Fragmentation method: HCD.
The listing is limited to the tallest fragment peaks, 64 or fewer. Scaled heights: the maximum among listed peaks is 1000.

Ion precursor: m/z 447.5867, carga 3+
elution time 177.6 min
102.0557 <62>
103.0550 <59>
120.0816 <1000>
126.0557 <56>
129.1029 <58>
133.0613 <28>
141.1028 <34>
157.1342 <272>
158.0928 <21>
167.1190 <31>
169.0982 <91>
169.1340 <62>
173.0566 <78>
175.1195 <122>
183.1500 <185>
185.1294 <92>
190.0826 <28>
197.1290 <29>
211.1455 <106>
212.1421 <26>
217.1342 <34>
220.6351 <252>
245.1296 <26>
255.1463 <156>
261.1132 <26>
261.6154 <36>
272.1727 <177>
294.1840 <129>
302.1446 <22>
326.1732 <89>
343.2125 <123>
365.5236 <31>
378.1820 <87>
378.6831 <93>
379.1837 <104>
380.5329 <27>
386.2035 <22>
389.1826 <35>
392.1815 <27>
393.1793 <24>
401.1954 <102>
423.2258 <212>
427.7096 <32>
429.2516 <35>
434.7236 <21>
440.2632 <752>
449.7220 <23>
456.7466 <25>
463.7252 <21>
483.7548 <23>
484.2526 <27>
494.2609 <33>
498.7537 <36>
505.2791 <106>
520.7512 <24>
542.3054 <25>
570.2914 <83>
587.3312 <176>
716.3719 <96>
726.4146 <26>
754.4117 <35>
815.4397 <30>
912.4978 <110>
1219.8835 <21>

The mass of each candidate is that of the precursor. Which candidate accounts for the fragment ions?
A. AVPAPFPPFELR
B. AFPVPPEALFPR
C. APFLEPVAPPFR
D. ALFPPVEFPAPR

Option D. Ion matches (b and y): 1 for A, 2 for B, 7 for C and 13 for D.

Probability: 0.99
Labelled peaks: 102.0557 immonium E, 120.0816 immonium F, 141.1028 internal PA-CO, 157.1342 a2, 158.0928 y1-NH3, 167.1190 b2-H2O, 169.0982 internal PA, 169.1340 internal PV-CO, 175.1195 y1, 185.1294 b2, 197.1290 internal PV, 217.1342 internal FP-CO, 220.6351 y4^2+, 245.1296 internal FP, 255.1463 y2-NH3, 272.1727 y2, 294.1840 internal PPV, 326.1732 internal PVE, 343.2125 y3, 423.2258 internal PPVE, 429.2516 b4, 440.2632 y4, 505.2791 y9^2+, 570.2914 internal PPVEF, 587.3312 y5, 716.3719 y6, 754.4117 b7, 815.4397 y7, 912.4978 y8